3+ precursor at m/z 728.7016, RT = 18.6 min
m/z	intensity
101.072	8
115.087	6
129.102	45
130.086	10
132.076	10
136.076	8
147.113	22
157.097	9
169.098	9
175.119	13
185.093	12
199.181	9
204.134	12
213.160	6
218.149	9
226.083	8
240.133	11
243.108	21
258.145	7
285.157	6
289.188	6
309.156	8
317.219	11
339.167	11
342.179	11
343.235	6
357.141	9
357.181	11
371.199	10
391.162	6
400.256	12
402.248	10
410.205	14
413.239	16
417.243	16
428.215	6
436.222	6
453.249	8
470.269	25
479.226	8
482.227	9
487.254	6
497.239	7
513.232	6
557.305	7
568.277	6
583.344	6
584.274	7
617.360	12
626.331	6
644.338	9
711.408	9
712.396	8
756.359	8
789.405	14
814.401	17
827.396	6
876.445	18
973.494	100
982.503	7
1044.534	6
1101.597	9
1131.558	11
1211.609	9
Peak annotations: 147.113 y1, 218.149 y2, 289.188 y3, 417.243 y5, 617.360 y7, 789.405 y9, 876.445 y10, 973.494 y11, 487.254 y11 2+, 1044.534 y12, 1131.558 y13, 371.199 b3, 470.269 b4, 557.305 b5, 644.338 b6, 814.401 b8, 982.503 b10, 1211.609 b13, 129.102 y1-H2O, 130.086 y1-NH3, 453.249 b4-NH3, 626.331 b6-H2O, 157.097 internal-PS-CO, 169.098 internal-PA, 185.093 internal-PS, 240.133 internal-PAA, 243.108 internal-NQ, 258.145 internal-SIG, 339.167 internal-P[Oxidation]GPA, 342.179 internal-NQV, 357.141 internal-PSGD, 410.205 internal-P[Oxidation]GPAA, 497.239 internal-P[Oxidation]GPAAS, 101.072 imm(Q)
Candidate sequences:
- KNQVSSP[Oxidation]GPAASAPSGDSIGAAAK | favoured

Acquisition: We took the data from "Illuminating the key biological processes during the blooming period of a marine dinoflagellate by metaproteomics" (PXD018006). The sample analysed here came from Prorocentrum donghaiense. The sample: material: cells (field phytoplankton); setting: coastal sea, dinoflagellate bloom area; extract: tryptic peptides, high-pH reversed-phase fraction. The protease here was trypsin. Spectra were recorded on Q Exactive HF using HCD fragmentation.